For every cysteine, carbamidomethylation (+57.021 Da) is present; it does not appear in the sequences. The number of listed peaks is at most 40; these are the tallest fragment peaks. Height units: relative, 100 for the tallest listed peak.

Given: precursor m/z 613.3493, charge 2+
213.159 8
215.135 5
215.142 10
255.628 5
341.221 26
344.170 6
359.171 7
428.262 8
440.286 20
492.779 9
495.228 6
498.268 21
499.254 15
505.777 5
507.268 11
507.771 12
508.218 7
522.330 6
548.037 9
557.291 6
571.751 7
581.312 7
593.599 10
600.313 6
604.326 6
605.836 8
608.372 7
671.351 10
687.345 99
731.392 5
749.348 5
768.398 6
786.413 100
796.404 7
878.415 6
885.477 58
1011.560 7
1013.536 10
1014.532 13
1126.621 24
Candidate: VIQVVSDRNPV
Confidence: very high, 99%
Formula: C53H92N16O17
Share of listed intensity explained: 72%
Cleavages seen: 7 of 10
Termini: one end was not made by the enzyme
Order not shown by the fragments: D7-N9, P10-V11
Assignments: 786.413 y7+, 687.345 y6+, 885.477 y8+, 341.221 b3+, 1126.621 y10+, 498.268 y9-H2O++, 440.286 b4+, 507.771 y9++ isotope, 507.268 y9++, 215.142 y2+, 1013.536 y9+, 213.159 b2+, 1011.560 b9+, 608.372 b6-H2O+, 768.398 y7-H2O+, 600.313 y5+, 522.330 b5-NH3+, 344.170 y6++

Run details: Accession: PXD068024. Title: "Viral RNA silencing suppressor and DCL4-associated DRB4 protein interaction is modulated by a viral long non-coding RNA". The sample was prepared from Nicotiana benthamiana. Sample conditions: material: leaf; treatment: TurboID-EYFP-p14 (bait); extract: streptavidin enrichment of biotinylated proteins; dose: 200 µM biotin; time: 40 h post-infiltration plus 6 h biotin; method: timsTOF Pro 2, DDA. Proteins were subjected to digestion with trypsin.